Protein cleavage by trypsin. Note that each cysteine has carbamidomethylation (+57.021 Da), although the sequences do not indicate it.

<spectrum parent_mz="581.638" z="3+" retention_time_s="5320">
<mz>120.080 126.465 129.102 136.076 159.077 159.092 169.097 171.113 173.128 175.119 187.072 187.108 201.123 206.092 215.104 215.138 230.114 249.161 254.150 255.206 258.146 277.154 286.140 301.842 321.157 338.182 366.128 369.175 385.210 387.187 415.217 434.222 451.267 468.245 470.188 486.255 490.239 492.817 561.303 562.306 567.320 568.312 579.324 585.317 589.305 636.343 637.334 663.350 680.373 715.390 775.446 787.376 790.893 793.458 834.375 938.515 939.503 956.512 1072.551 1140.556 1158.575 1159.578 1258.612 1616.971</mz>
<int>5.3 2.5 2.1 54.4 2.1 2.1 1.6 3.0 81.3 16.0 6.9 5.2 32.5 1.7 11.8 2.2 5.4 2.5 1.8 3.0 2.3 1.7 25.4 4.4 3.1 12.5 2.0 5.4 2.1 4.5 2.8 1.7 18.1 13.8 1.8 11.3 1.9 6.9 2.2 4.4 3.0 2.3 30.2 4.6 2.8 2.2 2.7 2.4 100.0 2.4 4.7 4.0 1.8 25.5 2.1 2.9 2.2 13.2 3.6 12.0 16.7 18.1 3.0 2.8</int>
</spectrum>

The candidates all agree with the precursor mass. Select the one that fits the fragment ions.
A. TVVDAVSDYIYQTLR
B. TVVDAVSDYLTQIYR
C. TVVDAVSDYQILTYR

Selected: B, TVVDAVSDYLTQIYR. Series b and y, matched ions: 10 for A, 13 for B and 10 for C.

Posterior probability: 0.99
Identified fragments: imm Y 136.076; int DA-CO 159.077; int VS-H2O 169.097; int AV 171.113; a2 173.128; y1 175.119; int DA 187.072; int VS 187.108; b2 201.123; int VD 215.104; int LT 215.138; int TQ 230.114; int YL-CO 249.161; int AVS 258.146; int YL 277.154; int VDA 286.140; y2-NH3 321.157; y2 338.182; int SDY 366.128; int VVDA 385.210; b4 415.217; y3 451.267; b5-H2O 468.245; b5 486.255; y4-NH3 562.306; b6-H2O 567.320; y4 579.324; b6 585.317; y5-NH3 663.350; y5 680.373; y6-H2O 775.446; b8 787.376; y6 793.458; y7-H2O 938.515; y7-NH3 939.503; y7 956.512; y9-H2O 1140.556; y9 1158.575; y9 isotope 1159.578